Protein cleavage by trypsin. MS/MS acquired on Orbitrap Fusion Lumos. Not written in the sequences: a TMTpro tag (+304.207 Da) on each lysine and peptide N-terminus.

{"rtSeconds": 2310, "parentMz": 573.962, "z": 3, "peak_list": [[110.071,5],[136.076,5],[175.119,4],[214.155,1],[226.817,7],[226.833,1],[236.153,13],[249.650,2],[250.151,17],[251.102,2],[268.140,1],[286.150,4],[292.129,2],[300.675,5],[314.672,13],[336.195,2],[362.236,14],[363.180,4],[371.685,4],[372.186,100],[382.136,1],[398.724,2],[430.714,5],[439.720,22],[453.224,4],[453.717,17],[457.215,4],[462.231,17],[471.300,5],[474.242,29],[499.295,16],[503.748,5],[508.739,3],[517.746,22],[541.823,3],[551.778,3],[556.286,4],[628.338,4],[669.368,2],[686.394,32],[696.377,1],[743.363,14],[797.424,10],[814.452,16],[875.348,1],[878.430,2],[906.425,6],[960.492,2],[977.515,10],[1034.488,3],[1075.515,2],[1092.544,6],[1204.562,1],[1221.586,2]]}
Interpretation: GHEDYQIVGNQR 99%
Modified residues: only the fixed ones | Formula: C67[13C]7H115N21[15N]2O24 | Explained intensity: 79% | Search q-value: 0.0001 | Order not fixed by the main ion series: I7-V8, G9-Q11
Assigned peaks: 110.071 -> H immonium | 136.076 -> Y immonium | 175.119 -> y1 | 250.151 -> b2(2+) | 286.150 -> y2-NH3 | 292.129 -> internal YQ | 314.672 -> b3(2+) | 362.236 -> b1 | 363.180 -> b4-H2O(2+) | 372.186 -> b4(2+) | 382.136 -> internal HED | 453.717 -> b5(2+) | 457.215 -> y4-NH3 | 471.300 -> a2 | 474.242 -> y4 | 499.295 -> b2 | 508.739 -> b6-H2O(2+) | 517.746 -> b6(2+) | 556.286 -> y5-NH3 | 628.338 -> b3 | 669.368 -> y6-NH3 | 686.394 -> y6 | 743.363 -> b4 | 797.424 -> y7-NH3 | 814.452 -> y7 | 878.430 -> a5 | 906.425 -> b5 | 960.492 -> y8-NH3 | 977.515 -> y8 | 1034.488 -> b6 | 1075.515 -> y9-NH3 | 1092.544 -> y9 | 1204.562 -> y10-NH3 | 1221.586 -> y10